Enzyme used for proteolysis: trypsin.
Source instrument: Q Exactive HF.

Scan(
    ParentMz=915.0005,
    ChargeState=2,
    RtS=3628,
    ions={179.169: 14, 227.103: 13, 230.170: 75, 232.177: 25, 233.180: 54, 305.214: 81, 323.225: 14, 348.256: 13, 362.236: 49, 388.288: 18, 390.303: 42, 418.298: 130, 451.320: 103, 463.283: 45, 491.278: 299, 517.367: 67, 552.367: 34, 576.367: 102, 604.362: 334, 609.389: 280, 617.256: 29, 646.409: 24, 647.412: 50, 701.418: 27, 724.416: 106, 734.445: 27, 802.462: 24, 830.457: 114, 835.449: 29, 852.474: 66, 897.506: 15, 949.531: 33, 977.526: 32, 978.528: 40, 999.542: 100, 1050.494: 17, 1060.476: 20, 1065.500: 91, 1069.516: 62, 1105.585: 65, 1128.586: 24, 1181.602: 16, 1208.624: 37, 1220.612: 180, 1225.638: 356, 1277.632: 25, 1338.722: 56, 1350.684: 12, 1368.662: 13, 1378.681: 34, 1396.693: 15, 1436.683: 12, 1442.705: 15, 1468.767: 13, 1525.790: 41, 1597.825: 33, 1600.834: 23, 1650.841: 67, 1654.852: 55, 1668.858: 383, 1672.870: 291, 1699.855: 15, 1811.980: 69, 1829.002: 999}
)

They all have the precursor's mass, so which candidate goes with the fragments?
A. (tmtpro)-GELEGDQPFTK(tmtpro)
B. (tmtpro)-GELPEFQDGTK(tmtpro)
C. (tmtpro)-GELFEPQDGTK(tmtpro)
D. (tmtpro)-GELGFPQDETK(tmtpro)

Result: B, (tmtpro)-GELPEFQDGTK(tmtpro). The number of matched b and y ions is 9 for A, 19 for B, 16 for C and 9 for D.

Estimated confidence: almost certain, 99%
Interpreted peaks: 227.103 internal-PE, 305.214 tag ion, 362.236 b1, 451.320 y1, 463.283 a2, 491.278 b2, 552.367 y2, 576.367 a3, 604.362 b3, 609.389 y3, 617.256 internal-PEFQD, 701.418 b4, 724.416 y4, 802.462 a5, 830.457 b5, 835.449 y5-NH3, 852.474 y5, 949.531 a6, 977.526 b6, 999.542 y6, 1105.585 b7, 1128.586 y7, 1220.612 b8, 1225.638 y8, 1277.632 b9, 1338.722 y9, 1350.684 a10, 1378.681 b10, 1829.002 p